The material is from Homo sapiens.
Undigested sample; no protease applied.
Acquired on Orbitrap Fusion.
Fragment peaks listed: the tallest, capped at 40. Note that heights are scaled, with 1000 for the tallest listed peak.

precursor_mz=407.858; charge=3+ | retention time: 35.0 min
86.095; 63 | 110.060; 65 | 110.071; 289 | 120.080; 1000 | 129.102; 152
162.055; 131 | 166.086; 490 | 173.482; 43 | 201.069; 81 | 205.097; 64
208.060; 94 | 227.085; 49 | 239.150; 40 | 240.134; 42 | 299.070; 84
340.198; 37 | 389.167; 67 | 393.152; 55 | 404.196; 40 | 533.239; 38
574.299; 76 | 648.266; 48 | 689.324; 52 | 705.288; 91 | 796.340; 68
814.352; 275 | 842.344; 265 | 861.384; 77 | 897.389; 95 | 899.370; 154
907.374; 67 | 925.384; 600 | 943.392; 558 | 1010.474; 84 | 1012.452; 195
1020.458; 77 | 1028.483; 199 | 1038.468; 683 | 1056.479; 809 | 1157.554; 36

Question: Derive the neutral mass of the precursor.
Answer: Taking the proton mass 1.00728 off the m/z and then multiplying by 3 gives 1220.552 Da.

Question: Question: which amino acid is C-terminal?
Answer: The residue is phenylalanine (F).

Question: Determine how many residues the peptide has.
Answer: 10 residues in total.

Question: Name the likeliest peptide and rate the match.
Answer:
1. KQM(+15.99)EDGHTLF: 99%

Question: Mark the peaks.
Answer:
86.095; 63 imm(L/I) | 110.060; 65 unassigned | 110.071; 289 imm(H) | 120.080; 1000 b2-H2O++ | 129.102; 152 unassigned
162.055; 131 unassigned | 166.086; 490 y1 | 173.482; 43 unassigned | 201.069; 81 unassigned | 205.097; 64 unassigned
208.060; 94 unassigned | 227.085; 49 unassigned | 239.150; 40 b2-H2O | 240.134; 42 b2-NH3 | 299.070; 84 unassigned
340.198; 37 b3-CH4SO | 389.167; 67 unassigned | 393.152; 55 unassigned | 404.196; 40 b3 | 533.239; 38 b4
574.299; 76 y5 | 648.266; 48 b5 | 689.324; 52 y6 | 705.288; 91 b6 | 796.340; 68 unassigned
814.352; 275 a7 | 842.344; 265 b7 | 861.384; 77 unassigned | 897.389; 95 unassigned | 899.370; 154 unassigned
907.374; 67 unassigned | 925.384; 600 b8-H2O | 943.392; 558 b8 | 1010.474; 84 unassigned | 1012.452; 195 unassigned
1020.458; 77 unassigned | 1028.483; 199 a9 | 1038.468; 683 b9-H2O | 1056.479; 809 b9 | 1157.554; 36 unassigned

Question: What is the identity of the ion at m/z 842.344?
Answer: The m/z 842.344 peak is b7, meaning the first 7 residues (KQMEDGH), charge 1+.

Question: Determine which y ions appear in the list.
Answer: y1, y5 and y6.

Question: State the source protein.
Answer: E3 ubiquitin-protein ligase UHRF1 (UHRF1, Q96T88), residues 50 to 59.

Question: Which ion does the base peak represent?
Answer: m/z 120.080 is b2-H2O++: the first 2 residues (KQ), charge 2+ after loss of water.